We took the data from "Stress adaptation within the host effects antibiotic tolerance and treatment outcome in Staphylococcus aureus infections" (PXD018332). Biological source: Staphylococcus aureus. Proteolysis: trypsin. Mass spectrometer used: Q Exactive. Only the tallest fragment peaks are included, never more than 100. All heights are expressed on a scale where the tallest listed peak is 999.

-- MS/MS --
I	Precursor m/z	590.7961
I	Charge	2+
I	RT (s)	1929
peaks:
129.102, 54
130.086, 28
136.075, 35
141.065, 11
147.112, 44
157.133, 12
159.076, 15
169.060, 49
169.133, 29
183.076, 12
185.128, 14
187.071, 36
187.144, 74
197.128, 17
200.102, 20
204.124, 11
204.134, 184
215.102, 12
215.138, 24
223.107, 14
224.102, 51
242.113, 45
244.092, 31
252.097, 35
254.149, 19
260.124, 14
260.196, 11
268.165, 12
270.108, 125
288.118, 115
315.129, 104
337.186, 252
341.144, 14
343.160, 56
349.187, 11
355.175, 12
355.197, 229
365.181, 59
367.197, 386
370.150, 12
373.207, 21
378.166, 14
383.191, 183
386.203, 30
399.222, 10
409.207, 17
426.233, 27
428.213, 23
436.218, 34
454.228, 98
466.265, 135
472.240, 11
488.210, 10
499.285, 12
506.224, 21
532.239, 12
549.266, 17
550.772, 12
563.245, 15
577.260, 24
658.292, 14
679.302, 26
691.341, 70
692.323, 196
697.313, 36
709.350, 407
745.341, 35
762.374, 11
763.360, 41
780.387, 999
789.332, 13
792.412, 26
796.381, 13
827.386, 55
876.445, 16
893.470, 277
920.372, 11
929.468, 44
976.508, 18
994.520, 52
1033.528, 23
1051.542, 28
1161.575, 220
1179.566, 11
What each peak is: 147.112 [y1]; 204.134 [y2]; 367.197 [y3]; 466.265 [y4]; 709.350 [y6]; 355.175 [y6++]; 780.387 [y7]; 893.470 [y8]; 994.520 [y9]; 1051.542 [y10]; 187.071 [b2]; 288.118 [b3]; 472.240 [b5]; 129.102 [y1-H2O]; 130.086 [y1-NH3]; 349.187 [y3-H2O]; 691.341 [y6-H2O]; 692.323 [y6-NH3]; 762.374 [y7-H2O]; 763.360 [y7-NH3]; 876.445 [y8-NH3]; 976.508 [y9-H2O]; 1033.528 [y10-H2O]; 169.060 [b2-H2O]; 270.108 [b3-H2O]; 383.191 [b4-H2O]; 454.228 [b5-H2O]; 697.313 [b7-H2O]; 796.381 [b8-H2O]; 159.076 [a2]; 260.124 [a3]; 157.133 [internal LA-CO]; 185.128 [internal LA]; 187.144 [internal TL-CO]; 197.128 [internal TL-H2O]; 200.102 [internal AQ]; 215.102 [internal DV]; 215.138 [internal TL]; 244.092 [internal QD]; 315.129 [internal AQD]; 343.160 [internal QDV]; 378.166 [internal DVY]; 428.213 [internal LAQD]; 506.224 [internal QDVY]; 136.075 [Imm-Y]
Best match: EGTLAQDVYGK 99%
Mods: none
Formula: C51H81N13O19
Theoretical neutral mass: 1179.5772 Da
Precursor error: +0.4 ppm
Intensity explained: 73%
Bond coverage: 9 of 10
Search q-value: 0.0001
Protein match: CTP synthase (pyrG, P65923)
Location: 443-453
Observed mass: 1179.578 Da
Stretches of unproven order: Q6-D7